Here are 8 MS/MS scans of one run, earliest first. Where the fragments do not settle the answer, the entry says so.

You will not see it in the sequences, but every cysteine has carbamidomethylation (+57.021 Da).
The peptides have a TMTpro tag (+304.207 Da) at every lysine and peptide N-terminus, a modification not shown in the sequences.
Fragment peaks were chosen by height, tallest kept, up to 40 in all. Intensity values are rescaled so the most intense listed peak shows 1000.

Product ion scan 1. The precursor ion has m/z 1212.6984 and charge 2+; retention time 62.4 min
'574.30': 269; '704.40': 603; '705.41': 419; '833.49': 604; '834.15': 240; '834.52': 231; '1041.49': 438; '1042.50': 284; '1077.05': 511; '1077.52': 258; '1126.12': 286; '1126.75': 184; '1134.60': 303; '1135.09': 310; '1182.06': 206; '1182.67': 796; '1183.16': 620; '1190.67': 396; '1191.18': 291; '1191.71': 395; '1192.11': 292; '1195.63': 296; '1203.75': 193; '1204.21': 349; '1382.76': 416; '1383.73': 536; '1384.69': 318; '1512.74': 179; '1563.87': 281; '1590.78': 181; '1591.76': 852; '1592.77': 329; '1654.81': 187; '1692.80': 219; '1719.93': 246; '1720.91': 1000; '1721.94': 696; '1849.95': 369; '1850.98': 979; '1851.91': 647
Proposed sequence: unidentified

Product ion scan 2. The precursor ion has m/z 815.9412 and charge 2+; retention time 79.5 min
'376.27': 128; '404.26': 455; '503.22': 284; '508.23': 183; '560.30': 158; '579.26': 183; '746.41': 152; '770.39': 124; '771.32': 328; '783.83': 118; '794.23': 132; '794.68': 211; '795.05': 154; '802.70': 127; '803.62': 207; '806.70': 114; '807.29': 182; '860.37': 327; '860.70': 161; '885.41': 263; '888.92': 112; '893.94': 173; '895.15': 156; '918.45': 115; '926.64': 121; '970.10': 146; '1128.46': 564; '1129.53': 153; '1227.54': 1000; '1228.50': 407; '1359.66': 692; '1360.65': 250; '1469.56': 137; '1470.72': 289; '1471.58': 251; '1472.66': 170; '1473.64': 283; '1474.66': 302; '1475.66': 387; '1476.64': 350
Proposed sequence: VVGWNPCLEPR
Probability correct: 99%
Error: +3.5 ppm
Backbone bonds with an ion: 6 of 10
Residues the ladder does not order: P6-E9, P10-R11
Peak identities: 376.27 (a1) | 404.26 (b1) | 503.22 (b2) | 560.30 (b3) | 746.41 (b4) | 771.32 (y6) | 806.70 (prec-H2O 2+) | 860.37 (b5) | 885.41 (y7) | 1128.46 (y9) | 1129.53 (y9 13C) | 1227.54 (y10) | 1228.50 (y10 13C) | 1359.66 (b9) | 1360.65 (b9 13C)

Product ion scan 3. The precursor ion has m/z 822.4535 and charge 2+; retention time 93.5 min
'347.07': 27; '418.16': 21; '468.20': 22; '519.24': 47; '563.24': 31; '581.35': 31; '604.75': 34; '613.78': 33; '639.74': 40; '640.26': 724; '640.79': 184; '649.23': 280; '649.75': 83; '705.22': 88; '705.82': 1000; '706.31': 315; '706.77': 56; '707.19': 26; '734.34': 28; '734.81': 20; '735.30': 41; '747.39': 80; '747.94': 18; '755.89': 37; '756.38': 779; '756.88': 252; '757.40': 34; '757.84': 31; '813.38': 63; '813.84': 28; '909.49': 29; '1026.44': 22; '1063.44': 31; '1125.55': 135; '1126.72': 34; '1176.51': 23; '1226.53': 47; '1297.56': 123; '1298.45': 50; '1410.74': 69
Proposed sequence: YLGPQYVTAITN
Probability correct: 90%
Error: +2.0 ppm
Backbone bonds with an ion: 8 of 11
Residues the ladder does not order: G3-P4, Q5-Y6, T11-N12
Peak identities: 347.07 (y3) | 418.16 (y4) | 468.20 (b1) | 519.24 (y5) | 563.24 (b2-H2O) | 581.35 (b2) | 735.30 (b4) | 813.38 (prec-H2O 2+) | 909.49 (y8) | 1026.44 (b6) | 1063.44 (y10) | 1125.55 (b7) | 1126.72 (b7 13C) | 1176.51 (y11) | 1226.53 (b8) | 1297.56 (b9) | 1298.45 (b9 13C) | 1410.74 (b10)

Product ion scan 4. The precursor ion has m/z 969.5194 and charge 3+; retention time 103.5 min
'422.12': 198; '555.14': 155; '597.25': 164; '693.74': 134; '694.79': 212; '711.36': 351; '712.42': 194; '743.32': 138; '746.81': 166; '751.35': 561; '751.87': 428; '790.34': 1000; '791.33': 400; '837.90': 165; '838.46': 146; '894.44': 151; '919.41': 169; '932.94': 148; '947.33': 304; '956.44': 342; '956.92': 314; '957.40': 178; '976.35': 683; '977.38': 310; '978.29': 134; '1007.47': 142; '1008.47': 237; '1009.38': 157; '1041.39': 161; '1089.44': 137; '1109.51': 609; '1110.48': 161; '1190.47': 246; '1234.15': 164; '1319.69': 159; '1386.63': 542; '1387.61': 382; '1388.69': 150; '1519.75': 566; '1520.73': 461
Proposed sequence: DIVM[Oxidation]TQTPLSLPVTLGEPASISCR selected as M+1
Probability correct: 90%
Backbone bonds with an ion: 10 of 23
Residues the ladder does not order: D1-Q6, P8-L9, S10-L11, P12-V13, P18-I21, S22-R24
Peak identities: 422.12 (y3) | 693.74 (y13 2+) | 790.34 (y7) | 791.33 (y7 13C) | 919.41 (y8) | 956.44 (b15-H2O 2+) | 976.35 (y9) | 977.38 (y9 13C) | 1008.47 (b6) | 1009.38 (b6 13C) | 1089.44 (y10) | 1109.51 (b7) | 1110.48 (b7 13C) | 1190.47 (y11) | 1234.15 (b21-H2O 2+ or b21-NH3 2+) | 1319.69 (b9) | 1386.63 (y13) | 1387.61 (y13 13C) | 1519.75 (b11) | 1520.73 (b11 13C)

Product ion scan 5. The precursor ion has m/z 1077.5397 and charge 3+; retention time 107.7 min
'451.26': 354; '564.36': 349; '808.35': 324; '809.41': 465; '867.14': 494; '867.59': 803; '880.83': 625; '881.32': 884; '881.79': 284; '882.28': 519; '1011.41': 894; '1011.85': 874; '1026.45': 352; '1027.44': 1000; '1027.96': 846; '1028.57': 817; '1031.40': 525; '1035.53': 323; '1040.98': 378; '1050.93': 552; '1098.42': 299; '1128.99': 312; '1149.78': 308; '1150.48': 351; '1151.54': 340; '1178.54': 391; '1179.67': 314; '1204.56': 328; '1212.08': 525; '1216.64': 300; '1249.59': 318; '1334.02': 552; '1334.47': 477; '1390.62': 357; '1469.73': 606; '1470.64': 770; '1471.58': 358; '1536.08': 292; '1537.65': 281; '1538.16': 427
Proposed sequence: unassigned

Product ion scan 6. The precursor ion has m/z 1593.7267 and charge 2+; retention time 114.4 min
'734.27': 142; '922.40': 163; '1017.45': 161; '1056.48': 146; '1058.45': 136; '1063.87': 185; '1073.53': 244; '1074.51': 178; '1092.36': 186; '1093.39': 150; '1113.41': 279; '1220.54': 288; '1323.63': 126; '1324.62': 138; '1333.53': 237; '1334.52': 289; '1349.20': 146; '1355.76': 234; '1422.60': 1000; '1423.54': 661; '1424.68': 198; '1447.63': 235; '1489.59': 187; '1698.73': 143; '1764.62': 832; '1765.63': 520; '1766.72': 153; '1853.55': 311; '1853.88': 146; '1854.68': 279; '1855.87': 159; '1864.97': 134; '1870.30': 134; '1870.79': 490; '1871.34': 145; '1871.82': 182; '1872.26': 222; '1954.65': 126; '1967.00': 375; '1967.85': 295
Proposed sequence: STCSGDSGGPLVCDGVLQGITSWGSQPC
Probability correct: 90%
Error: +0.0 ppm
Backbone bonds with an ion: 10 of 27
Residues the ladder does not order: S1-G8, P10-L11, C13-D14, G15-V16, G19-I20, T21-S22, W23-C28
Peak identities: 734.27 (y6) | 922.40 (y8) | 1017.45 (y9-H2O) | 1056.48 (b8) | 1092.36 (y10) | 1093.39 (y10 13C) | 1113.41 (b9) | 1220.54 (y11) | 1323.63 (b11) | 1333.53 (y12) | 1422.60 (b12) | 1423.54 (b12 13C) | 1489.59 (y14) | 1764.62 (y16) | 1765.63 (y16 13C) | 1853.55 (b16) | 1967.00 (b17) | 1967.85 (b17 13C)

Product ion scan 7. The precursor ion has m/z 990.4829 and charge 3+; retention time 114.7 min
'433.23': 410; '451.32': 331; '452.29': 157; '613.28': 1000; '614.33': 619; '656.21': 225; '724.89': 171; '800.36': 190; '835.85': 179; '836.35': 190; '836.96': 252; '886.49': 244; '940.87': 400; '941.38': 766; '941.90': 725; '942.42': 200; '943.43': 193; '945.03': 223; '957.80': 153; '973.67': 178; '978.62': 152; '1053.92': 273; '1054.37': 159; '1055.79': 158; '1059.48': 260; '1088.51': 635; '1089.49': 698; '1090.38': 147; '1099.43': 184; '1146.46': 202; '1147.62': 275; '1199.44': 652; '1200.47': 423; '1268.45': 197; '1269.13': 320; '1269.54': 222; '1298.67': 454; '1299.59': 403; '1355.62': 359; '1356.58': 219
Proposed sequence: QPPWCDPLGPFAVGGEDLDPFGHR selected as M+1
Probability correct: 90%
Backbone bonds with an ion: 6 of 23
Residues the ladder does not order: P2-D6, P7-G9, P10-F11, A12-V13, G14-D19, P20-R24
Peak identities: 433.23 (b1) | 613.28 (y5) | 800.36 (b11 2+) | 835.85 (y16 2+ or b12 2+) | 941.38 (y18 2+) | 1088.51 (b6) | 1199.44 (y11) | 1200.47 (y11 13C) | 1268.45 (y23 2+) | 1298.67 (b8 or y12) | 1355.62 (b9) | 1356.58 (b9 13C)

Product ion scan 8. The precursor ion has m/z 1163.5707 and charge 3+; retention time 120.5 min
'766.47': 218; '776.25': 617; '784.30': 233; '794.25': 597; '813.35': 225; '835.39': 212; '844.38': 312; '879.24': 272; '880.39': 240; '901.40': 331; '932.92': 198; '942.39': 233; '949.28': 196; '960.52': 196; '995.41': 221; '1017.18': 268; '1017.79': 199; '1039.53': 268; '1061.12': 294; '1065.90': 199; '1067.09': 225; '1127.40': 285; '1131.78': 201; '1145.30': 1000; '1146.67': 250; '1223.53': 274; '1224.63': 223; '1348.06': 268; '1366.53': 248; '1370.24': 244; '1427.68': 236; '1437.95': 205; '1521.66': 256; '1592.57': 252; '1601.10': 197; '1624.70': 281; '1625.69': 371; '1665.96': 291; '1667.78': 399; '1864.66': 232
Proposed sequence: ESSWPQGFGQLTQLGMEQ[Deamidated]HYELGEYIR
Probability correct: 15%
Alternatives: ESSWPQGFGQLTQ[Deamidated]LGMEQHYELGEYIR - 10%; ESSWPQ[Deamidated]GFGQLTQLGMEQHYELGEYIR - 5%
Localization is not certain.
Peak identities (top candidate): 776.25 (b4-H2O) | 794.25 (b4) | 813.35 (y13 2+) | 879.24 (y7) | 932.92 (b14 2+) | 1146.67 (b18-H2O 2+) | 1223.53 (b8) | 1224.63 (b8 13C) | 1348.06 (y23 2+) | 1370.24 (b21 2+) | 1521.66 (b11) | 1601.10 (b25 2+) | 1625.69 (y13)

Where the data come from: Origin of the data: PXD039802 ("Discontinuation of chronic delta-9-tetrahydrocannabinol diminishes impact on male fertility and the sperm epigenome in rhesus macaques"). Species sampled: Macaca mulatta. Experimental condition: run type: fraction series; material: seminal fluid; mixed conditions: pre-THC, moderate THC, heavy THC and post-discontinuation samples plus pooled reference. Proteolytic enzyme: trypsin. The peptides were measured on Orbitrap Fusion. MS2 resolution: low (0.5 m/z tolerance).